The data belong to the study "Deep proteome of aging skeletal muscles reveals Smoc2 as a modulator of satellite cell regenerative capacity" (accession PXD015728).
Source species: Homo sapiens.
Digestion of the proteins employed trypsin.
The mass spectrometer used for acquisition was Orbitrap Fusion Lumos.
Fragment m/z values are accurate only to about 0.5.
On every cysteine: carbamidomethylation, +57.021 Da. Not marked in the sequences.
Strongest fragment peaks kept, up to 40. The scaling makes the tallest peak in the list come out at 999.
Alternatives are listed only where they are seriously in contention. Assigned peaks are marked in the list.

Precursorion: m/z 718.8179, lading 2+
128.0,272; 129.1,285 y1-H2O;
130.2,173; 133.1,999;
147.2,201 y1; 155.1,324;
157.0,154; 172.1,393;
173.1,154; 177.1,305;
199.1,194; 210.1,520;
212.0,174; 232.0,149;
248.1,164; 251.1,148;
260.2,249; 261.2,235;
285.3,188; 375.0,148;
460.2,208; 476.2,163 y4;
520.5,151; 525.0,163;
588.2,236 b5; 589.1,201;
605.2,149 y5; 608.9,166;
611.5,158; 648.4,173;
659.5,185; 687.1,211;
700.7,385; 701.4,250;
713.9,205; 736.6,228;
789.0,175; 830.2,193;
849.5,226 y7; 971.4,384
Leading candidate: ETENNPFESQNK
Conf.: 0.90
Mods: none; Bond coverage: 4 of 11; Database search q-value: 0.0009; Taxon: Homo sapiens; Measured neutral mass: 1435.621 Da